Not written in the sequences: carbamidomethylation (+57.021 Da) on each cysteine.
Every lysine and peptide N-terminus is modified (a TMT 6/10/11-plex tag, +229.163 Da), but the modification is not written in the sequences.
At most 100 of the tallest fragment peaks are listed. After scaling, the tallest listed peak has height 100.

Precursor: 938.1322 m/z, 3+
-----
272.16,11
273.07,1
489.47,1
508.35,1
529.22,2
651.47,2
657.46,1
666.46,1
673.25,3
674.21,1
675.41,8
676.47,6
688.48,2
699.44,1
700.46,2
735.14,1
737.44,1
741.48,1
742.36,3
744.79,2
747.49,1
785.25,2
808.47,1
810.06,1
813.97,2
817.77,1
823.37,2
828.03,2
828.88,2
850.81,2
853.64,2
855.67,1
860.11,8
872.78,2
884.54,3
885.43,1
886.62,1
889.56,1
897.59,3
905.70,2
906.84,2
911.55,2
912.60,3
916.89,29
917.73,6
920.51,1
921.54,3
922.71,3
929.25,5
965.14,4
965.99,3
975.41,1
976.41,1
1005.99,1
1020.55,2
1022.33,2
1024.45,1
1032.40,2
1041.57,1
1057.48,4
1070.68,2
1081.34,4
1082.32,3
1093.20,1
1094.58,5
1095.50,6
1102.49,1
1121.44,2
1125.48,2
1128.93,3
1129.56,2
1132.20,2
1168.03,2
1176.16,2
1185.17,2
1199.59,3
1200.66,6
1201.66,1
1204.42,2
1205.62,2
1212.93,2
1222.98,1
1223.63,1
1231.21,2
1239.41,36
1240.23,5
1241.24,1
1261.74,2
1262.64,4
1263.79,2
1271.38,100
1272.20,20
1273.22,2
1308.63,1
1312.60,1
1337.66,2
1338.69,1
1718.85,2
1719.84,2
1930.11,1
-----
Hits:
1. AEQDREVM(+15.99)PAQSMPLPTELGDPR | 0.80
2. AEQDREVMPAQSM(+15.99)PLPTELGDPR | 0.10
From protein: Protein AHNAK2 (AHNAK2, Q8IVF2) | Location: 381-403 | Organism: Homo sapiens | Measured neutral mass: 2811.375 Da
Fragment ions, taking the likeliest candidate: 272.16 [y2] | 884.54 [y8] | 1094.58 [y10] | 1070.68 [y19 2+] | 673.25 [b4] | 1057.48 [b7] | 1718.85 [b13] | 860.11 [b13 2+] | 965.14 [b15 2+] | 1185.17 [b19 2+] | 1271.38 [b21 2+] | 674.21 [b4 isotope] | 885.43 [y8 isotope] | 1719.84 [b13 isotope]

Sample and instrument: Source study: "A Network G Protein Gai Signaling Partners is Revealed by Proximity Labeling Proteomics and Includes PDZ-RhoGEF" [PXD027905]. This sample is of Homo sapiens origin. The peptides result from digestion with trypsin. Instrument and fragmentation method: Orbitrap Fusion, CID. Fragments were measured at unit resolution, so match them within 0.5 m/z.